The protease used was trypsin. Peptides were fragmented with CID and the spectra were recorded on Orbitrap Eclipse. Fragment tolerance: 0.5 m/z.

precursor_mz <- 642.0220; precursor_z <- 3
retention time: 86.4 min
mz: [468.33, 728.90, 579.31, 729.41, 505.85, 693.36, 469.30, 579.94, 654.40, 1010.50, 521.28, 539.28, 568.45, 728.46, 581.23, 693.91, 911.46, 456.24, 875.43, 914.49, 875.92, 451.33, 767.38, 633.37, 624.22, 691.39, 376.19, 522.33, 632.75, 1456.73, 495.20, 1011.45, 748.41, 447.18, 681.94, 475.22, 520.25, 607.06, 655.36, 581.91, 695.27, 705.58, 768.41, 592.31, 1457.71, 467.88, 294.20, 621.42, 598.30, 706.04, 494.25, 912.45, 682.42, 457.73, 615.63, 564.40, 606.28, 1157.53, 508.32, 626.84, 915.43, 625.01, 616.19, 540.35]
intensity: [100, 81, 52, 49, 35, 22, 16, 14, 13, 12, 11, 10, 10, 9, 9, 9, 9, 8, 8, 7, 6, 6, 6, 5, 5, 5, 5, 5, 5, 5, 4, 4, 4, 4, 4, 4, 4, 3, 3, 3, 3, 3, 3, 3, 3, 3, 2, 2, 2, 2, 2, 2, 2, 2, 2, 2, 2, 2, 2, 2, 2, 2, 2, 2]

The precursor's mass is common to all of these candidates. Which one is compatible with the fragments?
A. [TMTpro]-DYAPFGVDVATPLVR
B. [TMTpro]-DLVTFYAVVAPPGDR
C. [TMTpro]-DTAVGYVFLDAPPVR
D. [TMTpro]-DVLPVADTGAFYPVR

Which one? C, [TMTpro]-DTAVGYVFLDAPPVR.

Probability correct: 0.99
Fragment annotation: y4-NH3 451.33; b6++ 456.24; y8++ 457.73; y4 468.33; y4 isotope 469.30; b7++ 505.85; b2 521.28; y5 539.28; y5 isotope 540.35; b8++ 579.31; b3 592.31; y6 654.40; y6 isotope 655.36; b4 691.39; b10++ or y13-H2O++ 693.36; b11++ 728.90; b5 748.41; y7 767.38; b14++ 875.43; b6 911.46; b6 isotope 912.45; y8 914.49; y8 isotope 915.43; b7 1010.50; b7 isotope 1011.45; b8 1157.53; b11 1456.73; b11 isotope 1457.71